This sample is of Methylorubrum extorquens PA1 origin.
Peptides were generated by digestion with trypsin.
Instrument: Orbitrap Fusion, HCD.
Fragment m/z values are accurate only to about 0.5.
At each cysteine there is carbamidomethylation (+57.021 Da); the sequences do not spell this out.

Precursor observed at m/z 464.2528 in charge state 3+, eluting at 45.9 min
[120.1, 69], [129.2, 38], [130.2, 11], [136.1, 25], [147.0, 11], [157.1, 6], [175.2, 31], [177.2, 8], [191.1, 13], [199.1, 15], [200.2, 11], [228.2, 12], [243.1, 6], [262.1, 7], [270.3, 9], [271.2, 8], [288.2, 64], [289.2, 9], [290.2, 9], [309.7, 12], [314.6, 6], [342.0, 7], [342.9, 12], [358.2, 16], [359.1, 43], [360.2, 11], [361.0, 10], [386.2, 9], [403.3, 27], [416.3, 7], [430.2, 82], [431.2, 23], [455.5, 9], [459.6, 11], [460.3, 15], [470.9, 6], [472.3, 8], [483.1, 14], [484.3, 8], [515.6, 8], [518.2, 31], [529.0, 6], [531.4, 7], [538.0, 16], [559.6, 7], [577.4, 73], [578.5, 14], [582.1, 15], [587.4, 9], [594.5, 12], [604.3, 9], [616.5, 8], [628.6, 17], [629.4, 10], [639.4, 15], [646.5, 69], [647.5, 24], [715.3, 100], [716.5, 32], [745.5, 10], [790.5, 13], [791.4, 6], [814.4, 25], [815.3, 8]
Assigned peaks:
| m/z | ion |
|---|---|
| 715.3 | b7 |
| 430.2 | y4 |
| 577.4 | y5 |
| 120.1 | F immonium |
| 288.2 | y2 |
| 359.1 | y3 |
| 716.5 | b7 13C |
| 175.2 | y1 |
| 814.4 | b8 |
| 431.2 | y4 13C |
| 358.2 | b7++ |
| 639.4 | y12++ |
| 578.5 | y5 13C |
| 360.2 | y3 13C |
| 815.3 | b8 13C |
| 472.3 | b9-H2O++ |
| 157.1 | y1-H2O |
Call: IRESGGDVFAAIR - very high
PTMs: none; Elemental formula: C60H99N19O19; Monoisotopic mass: 1389.7365 Da; Share of listed intensity explained: 50%; Bond coverage: 7 of 12; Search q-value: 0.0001; Measured neutral mass: 1389.737 Da